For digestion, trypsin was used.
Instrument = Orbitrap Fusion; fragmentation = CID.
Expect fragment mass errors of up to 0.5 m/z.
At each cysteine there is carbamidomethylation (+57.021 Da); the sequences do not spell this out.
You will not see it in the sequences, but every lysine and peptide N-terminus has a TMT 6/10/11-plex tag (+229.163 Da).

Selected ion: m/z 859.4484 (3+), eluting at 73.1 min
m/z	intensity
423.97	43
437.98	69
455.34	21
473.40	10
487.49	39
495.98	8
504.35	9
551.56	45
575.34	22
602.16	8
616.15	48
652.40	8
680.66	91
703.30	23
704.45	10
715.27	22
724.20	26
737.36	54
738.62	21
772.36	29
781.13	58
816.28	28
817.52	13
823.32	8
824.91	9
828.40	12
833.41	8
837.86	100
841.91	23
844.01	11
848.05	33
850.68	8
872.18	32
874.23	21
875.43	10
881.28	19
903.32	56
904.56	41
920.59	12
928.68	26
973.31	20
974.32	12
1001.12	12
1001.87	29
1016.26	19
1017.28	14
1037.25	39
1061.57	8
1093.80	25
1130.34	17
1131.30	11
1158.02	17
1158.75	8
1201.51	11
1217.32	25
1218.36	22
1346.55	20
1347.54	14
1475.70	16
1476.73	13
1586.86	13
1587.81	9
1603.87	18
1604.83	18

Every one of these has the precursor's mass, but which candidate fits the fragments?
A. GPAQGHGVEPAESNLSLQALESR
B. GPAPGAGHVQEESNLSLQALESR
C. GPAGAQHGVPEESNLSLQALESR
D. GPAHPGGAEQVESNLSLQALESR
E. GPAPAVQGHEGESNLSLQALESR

B, that is, GPAPGAGHVQEESNLSLQALESR. Matches among the b and y ions: 23 for A, 32 for B, 26 for C, 25 for D and 23 for E.

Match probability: 99%
Fragment matches:
* 437.98 = b8++
* 455.34 = b3+
* 487.49 = b9++
* 504.35 = y4+
* 551.56 = b10++
* 575.34 = y5+
* 616.15 = b11++
* 652.40 = a6+
* 680.66 = b12++
* 703.30 = y6+
* 704.45 = y6+ iso1
* 724.20 = b13++
* 737.36 = b7+
* 738.62 = y13++
* 781.13 = b14++
* 816.28 = y7+
* 828.40 = b15-H2O++
* 837.86 = b15++
* 874.23 = b8+
* 881.28 = b16++
* 903.32 = y8+
* 920.59 = y16++
* 973.31 = b9+
* 974.32 = b9+ iso1
* 1001.87 = b18++
* 1016.26 = y9+
* 1017.28 = y9+ iso1
* 1037.25 = b19++
* 1061.57 = y20++
* 1093.80 = b20++
* 1130.34 = y10+
* 1131.30 = y10+ iso1
* 1158.02 = b21++
* 1201.51 = b22++
* 1346.55 = y12+
* 1347.54 = y12+ iso1
* 1475.70 = y13+
* 1476.73 = y13+ iso1
* 1603.87 = y14+
* 1604.83 = y14+ iso1